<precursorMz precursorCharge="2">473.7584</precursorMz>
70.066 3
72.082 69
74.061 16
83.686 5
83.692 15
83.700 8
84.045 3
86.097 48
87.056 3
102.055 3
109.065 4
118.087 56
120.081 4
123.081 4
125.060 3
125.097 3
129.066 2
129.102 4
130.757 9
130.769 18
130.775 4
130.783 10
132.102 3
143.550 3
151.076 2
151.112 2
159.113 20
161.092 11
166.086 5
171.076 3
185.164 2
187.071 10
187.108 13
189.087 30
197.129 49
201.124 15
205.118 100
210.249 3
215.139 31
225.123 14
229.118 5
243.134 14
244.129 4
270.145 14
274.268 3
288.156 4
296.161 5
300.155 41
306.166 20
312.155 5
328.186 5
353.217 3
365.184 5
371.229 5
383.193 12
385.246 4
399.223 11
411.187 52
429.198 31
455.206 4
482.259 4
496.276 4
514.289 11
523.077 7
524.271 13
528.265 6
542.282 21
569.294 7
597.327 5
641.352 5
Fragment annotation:
| m/z | ion |
|---|---|
| 118.087 | y1+ +V |
| 205.118 | y2+ +S |
| 306.166 | y3+ +T |
| 243.134 | b2+ +EI |
| 429.198 | b4+ +AD |
| 542.282 | b5+ +L |
| 641.352 | b6+ +V |
| 187.108 | y2-H2O+ |
| 288.156 | y3-H2O+ |
| 225.123 | b2-H2O+ |
| 296.161 | b3-H2O+ |
| 411.187 | b4-H2O+ |
| 524.271 | b5-H2O+ |
| 102.055 | a1+ |
| 215.139 | a2+ |
| 514.289 | a5+ |
| 161.092 | internal-TS-CO |
| 171.076 | internal-TS-H2O |
| 187.071 | internal-AD |
| 189.087 | internal-TS |
| 201.124 | internal-VT |
| 229.118 | internal-DL |
| 300.155 | internal-IAD |
| 328.186 | internal-DLV |
| 399.223 | internal-ADLV |
| 72.082 | imm. V |
| 74.061 | imm. T |
| 84.045 | imm. E-H2O |
| 86.097 | imm. L/I |
Putative IDs:
#1 EIADLVTSV [0.99]
Molecular formula: C41H71N9O16 | Calculated mass: 945.5019 Da | Precursor mass error: +0.4 ppm | Bond coverage: 6 of 8 | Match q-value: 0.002 | Source protein: Serine/threonine-protein phosphatase 4 regulatory subunit 3B (PPP4R3B, Q5MIZ7) | Precursor neutral mass: 945.502 Da

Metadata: Sample: Homo sapiens. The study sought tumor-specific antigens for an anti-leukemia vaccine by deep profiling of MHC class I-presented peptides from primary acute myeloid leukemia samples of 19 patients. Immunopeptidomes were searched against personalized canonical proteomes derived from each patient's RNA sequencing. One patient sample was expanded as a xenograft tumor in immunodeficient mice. Conditions of this sample: material: leukemic blasts; clinical group: acute myeloid leukemia; extract: MHC class I peptides. Digestion enzyme: none used. Instrument = Q Exactive HF.